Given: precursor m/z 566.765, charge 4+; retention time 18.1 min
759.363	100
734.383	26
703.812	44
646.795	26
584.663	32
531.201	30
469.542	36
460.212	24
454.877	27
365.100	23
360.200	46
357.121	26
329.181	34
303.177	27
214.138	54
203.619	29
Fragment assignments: 303.177 is y2, 329.181 is b2, 759.363 is b6, 646.795 is b10++, 703.812 is b11++, 469.542 is b11+++
Rank 1: K(+72.02)QVDSEHMHQNVPTEEQR, 0.40
Measured neutral mass: 2263.031 Da

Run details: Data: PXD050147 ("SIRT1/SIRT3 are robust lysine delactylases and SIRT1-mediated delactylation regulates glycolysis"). Taxon: Homo sapiens. Conditions of this sample: strain: HepG2; material: cells; health: hepatoblastoma; genotype: SIRT1 knockout; extract: lysine lactylation peptide enrichment (pan anti-Kla). The proteins had been digested by trypsin. Data were collected with HCD fragmentation on Q Exactive HF.